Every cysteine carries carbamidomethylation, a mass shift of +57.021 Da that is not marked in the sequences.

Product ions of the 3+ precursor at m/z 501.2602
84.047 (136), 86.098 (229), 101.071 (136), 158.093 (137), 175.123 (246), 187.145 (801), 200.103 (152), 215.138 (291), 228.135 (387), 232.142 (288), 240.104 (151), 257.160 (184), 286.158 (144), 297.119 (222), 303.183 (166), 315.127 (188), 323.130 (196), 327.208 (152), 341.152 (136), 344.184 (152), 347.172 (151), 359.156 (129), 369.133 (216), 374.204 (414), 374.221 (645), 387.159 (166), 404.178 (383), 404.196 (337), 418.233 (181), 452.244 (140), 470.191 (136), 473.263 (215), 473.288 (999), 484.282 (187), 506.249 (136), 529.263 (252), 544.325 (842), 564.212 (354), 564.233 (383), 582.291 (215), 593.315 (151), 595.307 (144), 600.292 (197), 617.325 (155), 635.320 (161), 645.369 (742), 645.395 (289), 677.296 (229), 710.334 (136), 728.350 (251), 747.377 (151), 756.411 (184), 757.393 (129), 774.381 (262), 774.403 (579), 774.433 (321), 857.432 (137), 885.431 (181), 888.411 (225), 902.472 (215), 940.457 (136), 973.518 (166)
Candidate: TLEGQAQETAVAQR (very high, 99%)
Modifications: none; Calculated mass: 1500.7532 Da; Precursor mass error: +3.7 ppm; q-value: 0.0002; From protein: Protein AHNAK2 (AHNAK2, Q8IVF2); Position in protein: 423-436; Observed mass: 1500.759 Da; Residues whose order the peaks leave open: T1-L2, G4-Q5, Q13-R14
Identified fragments:
473.288 y4
544.325 y5
187.145 a2
645.369 y6
374.221 y3
774.403 y7
215.138 b2
529.263 b5
728.350 b7
86.098 imm. L/I
902.472 y8
582.291 b6-H2O
600.292 b6
756.411 y7-H2O
885.431 y8-NH3
303.183 y2
973.518 y9
635.320 y12-H2O++
200.103 internal QA
344.184 b3
158.093 y1-NH3
710.334 b7-H2O
101.071 imm. Q
359.156 internal QET
757.393 y7-NH3

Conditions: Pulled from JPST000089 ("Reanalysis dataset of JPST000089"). organism=Homo sapiens. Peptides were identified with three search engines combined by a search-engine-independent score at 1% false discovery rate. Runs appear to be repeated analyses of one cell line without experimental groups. Sample details: strain: TIG-120; material: dermal fibroblast cells. Enzyme used for proteolysis: trypsin. The spectra were recorded on TripleTOF 5600.